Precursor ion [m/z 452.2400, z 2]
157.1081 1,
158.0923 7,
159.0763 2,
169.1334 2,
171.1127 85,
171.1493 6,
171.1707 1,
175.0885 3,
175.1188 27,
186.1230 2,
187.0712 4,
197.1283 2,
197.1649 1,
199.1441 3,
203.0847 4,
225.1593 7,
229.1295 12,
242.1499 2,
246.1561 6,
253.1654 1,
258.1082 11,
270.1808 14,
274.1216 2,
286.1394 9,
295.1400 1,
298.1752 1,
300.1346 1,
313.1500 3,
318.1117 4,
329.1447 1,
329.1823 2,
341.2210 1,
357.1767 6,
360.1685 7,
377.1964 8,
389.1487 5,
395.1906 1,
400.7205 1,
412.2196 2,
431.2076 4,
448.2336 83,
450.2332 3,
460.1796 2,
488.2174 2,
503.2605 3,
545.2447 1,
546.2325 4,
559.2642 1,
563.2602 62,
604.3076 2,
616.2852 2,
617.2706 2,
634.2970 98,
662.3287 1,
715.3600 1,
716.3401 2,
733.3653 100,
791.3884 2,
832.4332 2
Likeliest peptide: AVVADAMAR (confidence 0.99)
Chemical formula: C37H66N12O12S
Monoisotopic mass: 902.4644 Da
Precursor mass error: +1.2 ppm
Bonds covered: 8 of 8
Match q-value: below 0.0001
Precursor neutral mass: 902.465 Da
Order not shown by the fragments: none
Fragment ions:
157.1081 1 y1-H2O,
158.0923 7 y1-NH3,
159.0763 2 internal AD-CO,
169.1334 2 ?,
171.1127 85 b2,
171.1493 6 internal VV-CO,
171.1707 1 ?,
175.0885 3 internal AM-CO,
175.1188 27 y1,
186.1230 2 ?,
187.0712 4 internal AD,
197.1283 2 ?,
197.1649 1 ?,
199.1441 3 internal VV,
203.0847 4 internal AM,
225.1593 7 ?,
229.1295 12 y2-NH3,
242.1499 2 ?,
246.1561 6 y2,
253.1654 1 ?,
258.1082 11 internal ADA,
270.1808 14 b3,
274.1216 2 internal AMA,
286.1394 9 internal VAD,
295.1400 1 ?,
298.1752 1 ?,
300.1346 1 ?,
313.1500 3 ?,
318.1117 4 internal DAM,
329.1447 1 ?,
329.1823 2 ?,
341.2210 1 b4,
357.1767 6 internal VADA,
360.1685 7 y3-NH3,
377.1964 8 y3,
389.1487 5 internal ADAM,
395.1906 1 ?,
400.7205 1 ?,
412.2196 2 ?,
431.2076 4 y4-NH3,
448.2336 83 y4,
450.2332 3 ?,
460.1796 2 ?,
488.2174 2 ?,
503.2605 3 ?,
545.2447 1 y5-H2O,
546.2325 4 y5-NH3,
559.2642 1 ?,
563.2602 62 y5,
604.3076 2 ?,
616.2852 2 y6-H2O,
617.2706 2 y6-NH3,
634.2970 98 y6,
662.3287 1 ?,
715.3600 1 y7-H2O,
716.3401 2 y7-NH3,
733.3653 100 y7,
791.3884 2 ?,
832.4332 2 y8

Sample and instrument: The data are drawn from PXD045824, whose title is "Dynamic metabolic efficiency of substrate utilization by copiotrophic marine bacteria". The study covers Alteromonas macleodii and Ruegeria pomeroyi DSS-3. Conditions of this sample: strain: DSS-3; material: cells; medium: glucose + acetate. Cleavage enzyme: trypsin. Instrument of acquisition: Orbitrap Fusion.